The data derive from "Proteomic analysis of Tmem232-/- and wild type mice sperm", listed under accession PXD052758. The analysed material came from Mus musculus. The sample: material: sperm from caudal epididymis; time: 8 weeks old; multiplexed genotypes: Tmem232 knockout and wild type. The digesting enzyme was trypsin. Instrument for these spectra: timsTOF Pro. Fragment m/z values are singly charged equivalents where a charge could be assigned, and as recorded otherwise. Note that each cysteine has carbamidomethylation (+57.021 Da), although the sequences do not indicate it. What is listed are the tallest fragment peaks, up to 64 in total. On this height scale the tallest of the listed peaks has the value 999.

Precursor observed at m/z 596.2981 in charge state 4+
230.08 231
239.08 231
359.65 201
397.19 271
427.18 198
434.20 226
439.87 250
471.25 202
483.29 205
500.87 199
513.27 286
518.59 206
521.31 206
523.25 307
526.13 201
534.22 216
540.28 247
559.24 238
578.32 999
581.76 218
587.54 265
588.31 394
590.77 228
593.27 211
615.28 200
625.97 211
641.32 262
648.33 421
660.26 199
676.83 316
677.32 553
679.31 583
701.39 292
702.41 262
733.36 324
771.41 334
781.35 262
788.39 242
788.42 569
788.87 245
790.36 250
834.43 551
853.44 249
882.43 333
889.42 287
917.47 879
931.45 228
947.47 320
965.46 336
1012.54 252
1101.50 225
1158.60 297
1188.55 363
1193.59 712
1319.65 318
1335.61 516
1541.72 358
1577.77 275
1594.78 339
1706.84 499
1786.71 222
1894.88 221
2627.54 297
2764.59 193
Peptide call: KVNESTQNWHQLEN[Ammonia-loss]IGNFIK
Probability correct: 0.40
Alternatives: none close
Precursor neutral mass: 2381.163 Da
Explained peaks:
b(4)	471.25
y(4)	521.31
b(5)-H2O	540.28
y(5)	578.32
b(6)-H2O	641.32
y(11)²⁺	648.33
b(12)²⁺	733.36
y(7)-NH3	771.41
y(7)	788.42
b(13)-H2O²⁺	788.87
y(14)-H2O²⁺	853.44
y(8)	917.47
b(16)²⁺	931.45
y(16)-H2O²⁺	947.47
y(9)-H2O	1012.54
y(10)	1158.60
b(11)-NH3	1335.61
y(13)-H2O	1577.77
b(13)	1594.78
y(14)-NH3	1706.84
y(16)-NH3	1894.88